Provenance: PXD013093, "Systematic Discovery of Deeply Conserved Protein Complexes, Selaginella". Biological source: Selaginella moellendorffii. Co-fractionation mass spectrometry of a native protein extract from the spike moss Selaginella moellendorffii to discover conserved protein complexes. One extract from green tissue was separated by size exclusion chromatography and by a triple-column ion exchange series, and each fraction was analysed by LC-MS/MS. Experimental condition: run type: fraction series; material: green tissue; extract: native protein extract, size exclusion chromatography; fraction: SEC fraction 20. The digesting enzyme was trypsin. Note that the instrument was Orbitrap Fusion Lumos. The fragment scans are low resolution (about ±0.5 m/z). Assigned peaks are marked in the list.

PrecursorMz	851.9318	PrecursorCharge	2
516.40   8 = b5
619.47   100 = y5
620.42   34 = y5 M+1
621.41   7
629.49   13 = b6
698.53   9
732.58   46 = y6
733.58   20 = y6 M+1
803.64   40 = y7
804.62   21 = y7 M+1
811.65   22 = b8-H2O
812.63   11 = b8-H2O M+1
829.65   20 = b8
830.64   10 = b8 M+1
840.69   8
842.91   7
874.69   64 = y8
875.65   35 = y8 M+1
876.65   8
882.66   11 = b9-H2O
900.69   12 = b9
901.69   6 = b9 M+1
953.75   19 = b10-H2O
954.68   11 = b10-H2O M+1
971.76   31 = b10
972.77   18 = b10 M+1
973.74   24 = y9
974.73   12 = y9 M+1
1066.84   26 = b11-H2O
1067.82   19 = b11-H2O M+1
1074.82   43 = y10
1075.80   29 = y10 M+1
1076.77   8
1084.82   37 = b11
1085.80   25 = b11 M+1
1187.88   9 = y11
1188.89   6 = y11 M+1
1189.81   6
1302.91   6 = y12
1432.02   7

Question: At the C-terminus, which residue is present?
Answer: K, lysine.

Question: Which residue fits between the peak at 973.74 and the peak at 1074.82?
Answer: Spacing 101.08 -> threonine (T), residue mass 101.05.

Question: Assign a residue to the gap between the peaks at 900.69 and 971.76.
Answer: A difference of 71.07 is observed; it matches alanine (A), residue mass 71.04.

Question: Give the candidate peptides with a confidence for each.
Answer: ITDADITVAALPMDEK [0.99]